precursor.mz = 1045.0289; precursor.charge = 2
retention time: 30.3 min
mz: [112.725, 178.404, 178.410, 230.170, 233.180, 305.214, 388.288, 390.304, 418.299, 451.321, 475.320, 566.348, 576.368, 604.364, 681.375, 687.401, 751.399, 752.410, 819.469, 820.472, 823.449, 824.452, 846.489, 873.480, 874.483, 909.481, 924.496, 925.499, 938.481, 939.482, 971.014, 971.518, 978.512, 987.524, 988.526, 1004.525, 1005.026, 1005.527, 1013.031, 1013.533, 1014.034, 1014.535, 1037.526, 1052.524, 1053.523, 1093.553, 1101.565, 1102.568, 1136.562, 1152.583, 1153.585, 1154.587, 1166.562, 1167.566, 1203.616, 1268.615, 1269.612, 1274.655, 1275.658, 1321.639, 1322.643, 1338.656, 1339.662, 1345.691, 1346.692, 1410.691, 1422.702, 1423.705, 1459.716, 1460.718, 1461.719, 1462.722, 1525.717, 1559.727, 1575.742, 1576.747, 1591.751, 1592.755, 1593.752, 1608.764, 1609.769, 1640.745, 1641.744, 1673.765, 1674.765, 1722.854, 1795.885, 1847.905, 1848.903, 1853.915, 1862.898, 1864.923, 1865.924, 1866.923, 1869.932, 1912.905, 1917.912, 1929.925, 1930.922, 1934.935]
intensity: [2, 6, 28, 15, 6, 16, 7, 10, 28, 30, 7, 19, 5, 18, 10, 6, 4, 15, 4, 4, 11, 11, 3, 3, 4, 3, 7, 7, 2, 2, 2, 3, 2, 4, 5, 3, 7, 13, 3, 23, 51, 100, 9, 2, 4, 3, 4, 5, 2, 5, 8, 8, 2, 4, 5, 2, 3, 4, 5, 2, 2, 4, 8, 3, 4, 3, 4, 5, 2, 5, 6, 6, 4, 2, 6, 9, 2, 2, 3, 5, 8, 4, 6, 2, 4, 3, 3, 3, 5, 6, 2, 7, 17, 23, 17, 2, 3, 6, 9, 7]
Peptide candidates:
1. (+304.21)-LGEM(+15.99)WNNTAADDK(+304.21) (99%)
PTMs: a TMTpro tag on the N-terminus, oxidation on M4 and a TMTpro tag on K13
Molecular formula: C77[13C]14H143N19[15N]4O30S
Monoisotopic mass: 2088.0443 Da
Share of listed intensity explained: 29%
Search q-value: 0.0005
Residues whose order the peaks leave open: none
Assigned peaks: 451.321 = y1+ +K(+304.21) | 566.348 = y2+ +D | 681.375 = y3+ +D | 752.410 = y4+ +A | 823.449 = y5+ +A | 924.496 = y6+ +T | 1152.583 = y8+ +NN | 1338.656 = y9+ +W | 418.299 = b1+ +(+304.21)-L | 475.320 = b2+ +G | 604.364 = b3+ +E | 751.399 = b4+ +M(+15.99) | 1321.639 = y9-NH3+ | 687.401 = b4-CH4SO+ | 873.480 = b5-CH4SO+ | 987.524 = b6-CH4SO+ | 1101.565 = b7-CH4SO+ | 1459.716 = b11-CH4SO+ | 390.304 = a1+ | 576.368 = a3+ | 1013.031 = p-CH4SO++ | 305.214 = cleaved tag | 824.452 = y5+ isotope | 925.499 = y6+ isotope | 1322.643 = y9-NH3+ isotope

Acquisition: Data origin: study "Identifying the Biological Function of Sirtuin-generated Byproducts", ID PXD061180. Species: Homo sapiens. The peptides come from proteins digested with trypsin. Data were collected with HCD fragmentation on Orbitrap Fusion Lumos.